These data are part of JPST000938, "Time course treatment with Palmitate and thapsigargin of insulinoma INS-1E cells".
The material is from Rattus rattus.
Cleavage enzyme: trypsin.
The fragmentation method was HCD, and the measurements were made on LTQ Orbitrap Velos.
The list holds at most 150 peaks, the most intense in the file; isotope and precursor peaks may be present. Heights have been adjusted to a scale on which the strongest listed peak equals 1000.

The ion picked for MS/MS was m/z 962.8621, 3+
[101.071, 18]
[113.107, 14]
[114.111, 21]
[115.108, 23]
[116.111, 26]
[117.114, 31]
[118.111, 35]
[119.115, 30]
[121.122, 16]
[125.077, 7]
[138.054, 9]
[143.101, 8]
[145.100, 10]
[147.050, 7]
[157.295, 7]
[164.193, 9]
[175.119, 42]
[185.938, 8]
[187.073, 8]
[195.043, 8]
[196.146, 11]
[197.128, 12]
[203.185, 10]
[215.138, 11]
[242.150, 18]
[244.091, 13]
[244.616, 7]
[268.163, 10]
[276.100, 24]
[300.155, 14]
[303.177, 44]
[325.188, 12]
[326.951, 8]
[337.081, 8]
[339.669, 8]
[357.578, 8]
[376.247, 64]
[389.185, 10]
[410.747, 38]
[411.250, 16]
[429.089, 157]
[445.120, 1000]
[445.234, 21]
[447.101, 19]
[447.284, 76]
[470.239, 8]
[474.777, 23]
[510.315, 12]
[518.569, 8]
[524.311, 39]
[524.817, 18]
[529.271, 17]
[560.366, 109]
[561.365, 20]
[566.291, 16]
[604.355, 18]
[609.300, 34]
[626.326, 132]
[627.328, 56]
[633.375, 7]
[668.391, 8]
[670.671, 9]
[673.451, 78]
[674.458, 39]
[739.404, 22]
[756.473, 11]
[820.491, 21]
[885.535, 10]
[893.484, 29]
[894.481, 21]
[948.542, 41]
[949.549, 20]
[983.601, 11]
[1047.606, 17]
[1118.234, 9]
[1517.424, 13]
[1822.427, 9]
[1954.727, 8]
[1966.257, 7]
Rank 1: [+304.2054]-AALIM[+15.9949]QVLQLTADQIAM[+15.9949]LPPEQR
Probability: 0.99
Explained intensity: 39%; Neutral mass: 2885.564 Da; Order taken from the database: L8-M17, P20-E21
Annotation:
Q immonium: 101.071
tag reporter: 113.107
tag reporter: 114.111
tag reporter: 115.108
tag reporter: 116.111
tag reporter: 117.114
tag reporter: 118.111
tag reporter: 119.115
tag reporter: 121.122
y1: 175.119
y2: 303.177
b1: 376.247
int(IM[+15.9949]Q): 389.185
b2: 447.284
y8-H2O^2: 470.239
y4: 529.271
b3: 560.366
b3 isotope: 561.365
y5-NH3: 609.300
y5: 626.326
y5 isotope: 627.328
b4: 673.451
b4 isotope: 674.458
y6: 739.404
b5: 820.491
y8-CH4SO: 893.484
y8-CH4SO isotope: 894.481
b6: 948.542
b6 isotope: 949.549
b7-CH4SO: 983.601
b7: 1047.606